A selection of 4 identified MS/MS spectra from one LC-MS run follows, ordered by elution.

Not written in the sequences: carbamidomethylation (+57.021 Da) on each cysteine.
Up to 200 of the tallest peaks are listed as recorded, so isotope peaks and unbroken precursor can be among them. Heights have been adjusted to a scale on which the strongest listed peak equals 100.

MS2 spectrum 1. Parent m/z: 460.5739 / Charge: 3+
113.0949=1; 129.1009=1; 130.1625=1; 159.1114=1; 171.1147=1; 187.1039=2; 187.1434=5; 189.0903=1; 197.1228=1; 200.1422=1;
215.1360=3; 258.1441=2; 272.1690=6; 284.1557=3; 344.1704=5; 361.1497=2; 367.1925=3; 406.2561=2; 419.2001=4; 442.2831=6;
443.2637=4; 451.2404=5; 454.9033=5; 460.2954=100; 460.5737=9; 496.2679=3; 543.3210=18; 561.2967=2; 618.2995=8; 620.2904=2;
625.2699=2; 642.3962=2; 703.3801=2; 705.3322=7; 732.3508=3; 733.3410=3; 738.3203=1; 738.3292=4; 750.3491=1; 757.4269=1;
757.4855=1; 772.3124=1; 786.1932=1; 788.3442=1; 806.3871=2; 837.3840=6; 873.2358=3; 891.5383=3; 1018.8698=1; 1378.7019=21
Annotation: 272.17 -> y(5)²⁺; 361.15 -> b(6)-NH3²⁺; 419.20 -> b(7)²⁺; 454.90 -> parent-NH3³⁺; 460.57 -> parent³⁺; 496.27 -> y(9)²⁺; 543.32 -> y(5); 642.40 -> y(6); 738.32 -> b(6); 757.43 -> y(7); 837.38 -> b(7)
Peptide candidates: {"KMEPHDVPAVTR": "highly likely, 90%"}
Elemental formula: C59H98N18O18S
Cleavages seen: 4 of 11

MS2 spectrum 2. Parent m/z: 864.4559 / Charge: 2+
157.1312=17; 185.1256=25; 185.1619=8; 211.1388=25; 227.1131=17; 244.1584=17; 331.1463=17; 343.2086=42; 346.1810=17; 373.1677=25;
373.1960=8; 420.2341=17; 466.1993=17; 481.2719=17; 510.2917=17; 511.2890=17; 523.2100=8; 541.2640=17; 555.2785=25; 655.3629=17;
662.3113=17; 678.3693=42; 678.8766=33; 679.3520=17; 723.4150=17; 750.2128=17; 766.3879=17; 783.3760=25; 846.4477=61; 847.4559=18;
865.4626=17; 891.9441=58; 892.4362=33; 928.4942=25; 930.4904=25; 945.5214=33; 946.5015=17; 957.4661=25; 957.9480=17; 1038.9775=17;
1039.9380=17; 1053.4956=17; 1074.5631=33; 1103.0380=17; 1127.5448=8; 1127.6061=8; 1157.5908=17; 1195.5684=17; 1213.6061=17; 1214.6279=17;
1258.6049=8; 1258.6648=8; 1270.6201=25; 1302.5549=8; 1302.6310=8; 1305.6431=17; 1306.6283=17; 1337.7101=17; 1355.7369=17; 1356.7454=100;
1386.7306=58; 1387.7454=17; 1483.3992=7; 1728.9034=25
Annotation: 373.17 -> b(4); 420.23 -> y(4); 510.29 -> PALEV internal; 541.26 -> b(6); 678.37 -> y(13)²⁺; 678.88 -> y(13)²⁺ 13C; 783.38 -> b(8); 846.45 -> y(8); 847.46 -> y(8) 13C; 928.49 -> y(9)-NH3; 945.52 -> y(9); 1074.56 -> y(10); 1258.66 -> y(12); 1337.71 -> y(13)-H2O; 1355.74 -> y(13)
Peptide candidates: {"VSGEPALEVPTIDVSSK": "highly likely, 90%"}
Elemental formula: C75H126N18O28
Cleavages seen: 7 of 16

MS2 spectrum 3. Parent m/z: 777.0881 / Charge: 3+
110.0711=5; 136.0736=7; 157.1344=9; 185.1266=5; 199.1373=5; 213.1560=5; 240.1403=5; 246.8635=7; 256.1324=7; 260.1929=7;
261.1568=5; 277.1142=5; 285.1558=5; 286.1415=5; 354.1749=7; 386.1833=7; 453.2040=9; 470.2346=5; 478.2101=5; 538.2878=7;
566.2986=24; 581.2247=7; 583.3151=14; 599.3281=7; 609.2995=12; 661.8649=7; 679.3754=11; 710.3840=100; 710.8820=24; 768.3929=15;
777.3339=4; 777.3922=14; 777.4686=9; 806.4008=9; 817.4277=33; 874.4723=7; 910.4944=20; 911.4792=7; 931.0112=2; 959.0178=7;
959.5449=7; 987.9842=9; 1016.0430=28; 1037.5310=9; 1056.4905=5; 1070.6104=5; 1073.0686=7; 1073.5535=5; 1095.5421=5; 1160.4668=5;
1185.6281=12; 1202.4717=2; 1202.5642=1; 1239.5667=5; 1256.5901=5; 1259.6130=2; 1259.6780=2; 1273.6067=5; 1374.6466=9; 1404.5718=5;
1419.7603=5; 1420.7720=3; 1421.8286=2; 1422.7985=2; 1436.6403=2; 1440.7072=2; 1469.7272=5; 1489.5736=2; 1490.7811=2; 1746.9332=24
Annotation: 110.07 -> Imm-H; 157.13 -> a(2); 185.13 -> b(2); 260.19 -> y(2); 285.16 -> NGL internal; 453.20 -> b(5)-NH3; 470.23 -> b(5); 566.30 -> b(6)-NH3; 583.32 -> b(6); 661.86 -> y(12)²⁺; 679.38 -> b(7)-NH3; 710.38 -> y(13)²⁺; 710.88 -> y(13)²⁺ 13C; 817.43 -> y(15)²⁺; 910.49 -> b(9); 959.02 -> y(18)²⁺; 1016.04 -> y(19)²⁺; 1070.61 -> y(10); 1073.07 -> y(20)²⁺; 1185.63 -> y(11); 1259.61 -> b(12); 1419.76 -> y(13); 1420.77 -> y(13) 13C; 1746.93 -> y(16)
Peptide candidates: {"ALNNGLLVDPHDQEAIANALLK": "almost certain, 99%"}
Elemental formula: C102H169N29O33
Cleavages seen: 11 of 21

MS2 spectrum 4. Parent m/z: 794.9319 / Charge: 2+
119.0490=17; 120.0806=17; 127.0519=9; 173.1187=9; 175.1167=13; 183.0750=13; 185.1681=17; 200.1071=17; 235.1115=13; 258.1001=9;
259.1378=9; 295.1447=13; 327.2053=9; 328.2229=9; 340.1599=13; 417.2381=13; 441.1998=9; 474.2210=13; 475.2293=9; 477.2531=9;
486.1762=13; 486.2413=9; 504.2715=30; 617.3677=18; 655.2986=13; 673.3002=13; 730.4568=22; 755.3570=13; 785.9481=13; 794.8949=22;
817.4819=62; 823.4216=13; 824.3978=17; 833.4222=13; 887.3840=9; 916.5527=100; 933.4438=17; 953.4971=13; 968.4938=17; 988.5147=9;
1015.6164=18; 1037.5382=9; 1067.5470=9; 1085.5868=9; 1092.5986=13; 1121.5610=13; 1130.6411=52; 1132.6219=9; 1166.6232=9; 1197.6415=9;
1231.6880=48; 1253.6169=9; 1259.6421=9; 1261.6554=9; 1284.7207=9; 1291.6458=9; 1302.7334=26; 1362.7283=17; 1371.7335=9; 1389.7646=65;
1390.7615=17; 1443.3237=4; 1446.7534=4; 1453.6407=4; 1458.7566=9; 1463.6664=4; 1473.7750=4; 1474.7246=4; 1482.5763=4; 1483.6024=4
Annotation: 175.12 -> y(1); 183.08 -> b(2)-NH3; 200.11 -> b(2); 259.14 -> a(3); 340.16 -> b(4)-H2O; 417.24 -> y(3); 504.27 -> y(4); 617.37 -> y(5); 655.30 -> b(7)-H2O; 730.46 -> y(6); 755.36 -> b(8)-NH3; 817.48 -> y(7); 916.55 -> y(8); 1015.62 -> y(9); 1085.59 -> b(11); 1130.64 -> y(10); 1231.69 -> y(11); 1284.72 -> y(12)-H2O; 1302.73 -> y(12); 1371.73 -> y(13)-H2O; 1389.76 -> y(13); 1390.76 -> y(13) 13C
Peptide candidates: {"AQSATDVVSLLSEIR": "almost certain, 99%"}
Elemental formula: C67H117N19O25
Cleavages seen: 12 of 14

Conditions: The material is from Actinidia chinensis. Experimental condition: material: extracellular vesicles from pollen; treatment: germinated pollen; medium: germination medium (10% sucrose, boric acid, calcium nitrate). Protein digestion was performed with trypsin. Note that the instrument was TripleTOF 6600.